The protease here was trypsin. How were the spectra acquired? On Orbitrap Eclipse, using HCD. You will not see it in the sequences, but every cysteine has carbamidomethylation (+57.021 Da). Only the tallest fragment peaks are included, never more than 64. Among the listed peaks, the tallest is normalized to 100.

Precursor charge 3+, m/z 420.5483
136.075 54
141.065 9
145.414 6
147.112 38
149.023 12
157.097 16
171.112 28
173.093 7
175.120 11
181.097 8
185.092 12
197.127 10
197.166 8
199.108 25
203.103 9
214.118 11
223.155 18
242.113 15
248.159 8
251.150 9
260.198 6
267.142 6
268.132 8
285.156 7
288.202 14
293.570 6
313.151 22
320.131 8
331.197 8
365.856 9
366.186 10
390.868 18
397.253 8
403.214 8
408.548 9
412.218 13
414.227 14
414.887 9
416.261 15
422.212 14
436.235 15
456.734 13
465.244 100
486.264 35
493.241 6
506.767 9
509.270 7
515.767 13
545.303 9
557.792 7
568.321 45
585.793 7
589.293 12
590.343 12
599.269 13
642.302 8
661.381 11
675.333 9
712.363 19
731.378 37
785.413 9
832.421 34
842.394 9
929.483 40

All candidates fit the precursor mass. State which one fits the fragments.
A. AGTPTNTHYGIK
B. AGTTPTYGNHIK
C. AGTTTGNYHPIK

B. b and y ions matched in the spectrum: 4 for A, 9 for B and 5 for C.

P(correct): 0.99
Fragment assignments: [(465.244, "y8 2+"), (136.075, "imm(Y)"), (568.321, "y5"), (929.483, "y8"), (147.112, "y1"), (731.378, "y6"), (832.421, "y7"), (171.112, "int TP-CO"), (199.108, "int TP"), (313.151, "b4-H2O"), (223.155, "int HI-CO"), (422.212, "int GNHI"), (515.767, "y9 2+"), (456.734, "y8-NH3 2+"), (185.092, "int TT-H2O"), (251.150, "int HI"), (506.767, "y9-H2O 2+"), (203.103, "int TT"), (397.253, "y3"), (181.097, "int TP-H2O"), (585.793, "y11-H2O 2+"), (260.198, "y2")]